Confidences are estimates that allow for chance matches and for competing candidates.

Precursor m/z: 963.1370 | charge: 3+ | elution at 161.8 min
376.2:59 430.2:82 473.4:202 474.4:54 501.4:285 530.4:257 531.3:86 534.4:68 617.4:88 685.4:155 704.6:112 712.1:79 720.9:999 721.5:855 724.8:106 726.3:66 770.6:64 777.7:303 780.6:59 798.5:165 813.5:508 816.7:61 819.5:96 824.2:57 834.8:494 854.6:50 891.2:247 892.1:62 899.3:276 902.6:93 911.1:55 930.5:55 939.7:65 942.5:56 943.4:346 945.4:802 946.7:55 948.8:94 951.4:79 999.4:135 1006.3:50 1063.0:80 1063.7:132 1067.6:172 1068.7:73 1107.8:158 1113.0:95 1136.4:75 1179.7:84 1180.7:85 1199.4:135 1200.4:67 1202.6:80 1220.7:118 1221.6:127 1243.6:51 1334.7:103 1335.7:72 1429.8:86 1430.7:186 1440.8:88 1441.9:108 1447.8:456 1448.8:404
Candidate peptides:
- C[Carbamidomethyl]ELSSSVQTDINLPYLTM[Oxidation]DSSGPK[TMT6plex]: 0.99
Modified residues: carbamidomethylation on C1, oxidation on M18 and a TMT 6/10/11-plex tag on K24
Calculated mass: 2886.3830 Da
Explained intensity: 52%
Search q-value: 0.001
Source protein: Stress-70 protein, mitochondrial (HSPA9, P38646)
Protein positions: 317-340
Organism: Homo sapiens
Measured neutral mass: 2886.389 Da
Residues the ladder does not order: C1-S6, P14-Y15, T17-M18, P23-K24
Assignments:
376.2 59 n/a
430.2 82 n/a
473.4 202 y2+
474.4 54 y2+ isotope
501.4 285 n/a
530.4 257 y3+
531.3 86 y3+ isotope
534.4 68 y8++
617.4 88 y4+
685.4 155 n/a
704.6 112 y5+
712.1 79 n/a
720.9 999 y11++
721.5 855 n/a
724.8 106 b13++
726.3 66 n/a
770.6 64 n/a
777.7 303 y12++
780.6 59 n/a
798.5 165 n/a
813.5 508 n/a
816.7 61 n/a
819.5 96 y6+
824.2 57 n/a
834.8 494 y13++
854.6 50 b15++
891.2 247 y14++
892.1 62 n/a
899.3 276 n/a
902.6 93 n/a
911.1 55 b16++
930.5 55 n/a
939.7 65 y15-H2O++
942.5 56 n/a
943.4 346 n/a
945.4 802 n/a
946.7 55 n/a
948.8 94 y15++
951.4 79 n/a
999.4 135 y16++
1006.3 50 n/a
1063.0 80 y17++
1063.7 132 n/a
1067.6 172 y8+
1068.7 73 y8+ isotope
1107.8 158 n/a
1113.0 95 y18++
1136.4 75 n/a
1179.7 84 b21++
1180.7 85 y9+
1199.4 135 n/a
1200.4 67 n/a
1202.6 80 b11-H2O+
1220.7 118 b11+
1221.6 127 n/a
1243.6 51 n/a
1334.7 103 b12+
1335.7 72 b12+ isotope
1429.8 86 b13-H2O+
1430.7 186 b13-NH3+
1440.8 88 y11+
1441.9 108 n/a
1447.8 456 b13+
1448.8 404 b13+ isotope

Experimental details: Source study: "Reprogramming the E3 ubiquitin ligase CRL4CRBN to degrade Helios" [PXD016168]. The sample was sourced from Homo sapiens. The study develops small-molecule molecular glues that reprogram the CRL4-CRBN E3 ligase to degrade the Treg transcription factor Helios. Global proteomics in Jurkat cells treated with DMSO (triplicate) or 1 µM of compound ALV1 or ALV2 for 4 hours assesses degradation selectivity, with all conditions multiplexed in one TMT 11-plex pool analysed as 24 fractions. Cleavage enzyme: trypsin. Instrument: Orbitrap Fusion Lumos (fragmentation by CID). Fragment m/z values are accurate only to about 0.5.